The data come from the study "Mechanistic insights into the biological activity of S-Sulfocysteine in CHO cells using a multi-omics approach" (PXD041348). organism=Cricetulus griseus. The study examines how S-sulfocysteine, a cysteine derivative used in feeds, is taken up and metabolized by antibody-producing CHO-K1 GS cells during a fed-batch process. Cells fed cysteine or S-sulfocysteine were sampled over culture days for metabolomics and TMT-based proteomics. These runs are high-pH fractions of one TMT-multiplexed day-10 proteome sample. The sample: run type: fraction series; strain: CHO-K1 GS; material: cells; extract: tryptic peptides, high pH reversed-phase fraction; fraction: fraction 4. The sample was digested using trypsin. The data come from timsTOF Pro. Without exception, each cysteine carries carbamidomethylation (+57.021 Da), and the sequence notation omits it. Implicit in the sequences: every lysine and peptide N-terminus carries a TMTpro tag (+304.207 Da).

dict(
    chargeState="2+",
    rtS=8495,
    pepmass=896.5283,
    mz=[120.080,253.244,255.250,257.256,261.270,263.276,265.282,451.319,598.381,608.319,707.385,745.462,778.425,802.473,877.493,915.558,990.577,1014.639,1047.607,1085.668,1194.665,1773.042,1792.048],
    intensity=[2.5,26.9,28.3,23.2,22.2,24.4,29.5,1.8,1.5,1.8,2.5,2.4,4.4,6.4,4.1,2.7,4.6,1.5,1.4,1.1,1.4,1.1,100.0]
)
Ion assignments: 451.319: y1+; 598.381: y2+; 745.462: y3+; 802.473: y4+; 915.558: y5+; 1014.639: y6+; 1085.668: y7+; 608.319: b3+; 707.385: b4+; 778.425: b5+; 877.493: b6+; 990.577: b7+; 1047.607: b8+; 1194.665: b9+; 1792.048: parent+; 120.080: imm F
Putative IDs: {"SSEVAVIGFFK": "fairly high"}
Chemical formula: C72[13C]14H136N14[15N]4O22 | Calculated mass: 1791.0428 Da | Mass error: -0.4 ppm | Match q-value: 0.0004 | Measured neutral mass: 1791.042 Da | Peptide ends: one end was not made by the enzyme